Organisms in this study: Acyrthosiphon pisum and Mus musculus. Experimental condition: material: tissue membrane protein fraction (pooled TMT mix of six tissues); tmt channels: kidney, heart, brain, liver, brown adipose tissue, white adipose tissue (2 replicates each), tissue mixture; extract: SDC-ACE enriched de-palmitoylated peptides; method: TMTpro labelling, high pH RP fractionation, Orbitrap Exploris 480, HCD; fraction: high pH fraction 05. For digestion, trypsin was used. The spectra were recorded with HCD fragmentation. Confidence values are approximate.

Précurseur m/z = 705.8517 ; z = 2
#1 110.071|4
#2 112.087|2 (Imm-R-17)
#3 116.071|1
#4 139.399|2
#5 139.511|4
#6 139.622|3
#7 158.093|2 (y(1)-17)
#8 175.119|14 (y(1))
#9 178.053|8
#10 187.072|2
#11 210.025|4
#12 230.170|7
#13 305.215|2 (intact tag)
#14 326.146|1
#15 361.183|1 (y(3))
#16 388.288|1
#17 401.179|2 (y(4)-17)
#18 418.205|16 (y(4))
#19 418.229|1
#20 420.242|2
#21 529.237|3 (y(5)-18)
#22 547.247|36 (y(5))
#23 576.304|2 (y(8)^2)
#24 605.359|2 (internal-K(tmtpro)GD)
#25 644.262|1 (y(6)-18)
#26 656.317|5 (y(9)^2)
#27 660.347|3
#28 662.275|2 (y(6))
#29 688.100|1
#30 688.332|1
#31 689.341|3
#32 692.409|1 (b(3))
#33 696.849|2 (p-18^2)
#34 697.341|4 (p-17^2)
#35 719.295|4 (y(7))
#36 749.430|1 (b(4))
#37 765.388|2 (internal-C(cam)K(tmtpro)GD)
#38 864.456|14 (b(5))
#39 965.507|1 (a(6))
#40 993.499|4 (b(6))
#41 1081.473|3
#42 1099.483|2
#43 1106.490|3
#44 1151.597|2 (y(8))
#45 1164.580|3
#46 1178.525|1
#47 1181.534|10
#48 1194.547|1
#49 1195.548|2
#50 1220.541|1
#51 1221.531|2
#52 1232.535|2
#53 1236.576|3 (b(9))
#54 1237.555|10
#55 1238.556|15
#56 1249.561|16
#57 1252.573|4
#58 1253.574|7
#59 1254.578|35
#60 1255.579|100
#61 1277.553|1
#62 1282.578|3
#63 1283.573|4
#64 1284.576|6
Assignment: VC(cam)K(tmtpro)GDEGGER
Estimated confidence: 99%
Also possible: nothing close
Chemical formula: C50[13C]7H96N16[15N]2O21S | Monoisotopic mass: 1409.6894 Da | Precursor mass error: -0.4 ppm | Protein match: Semaphorin-4B (Sema4b, Q62179) | Species: Mus musculus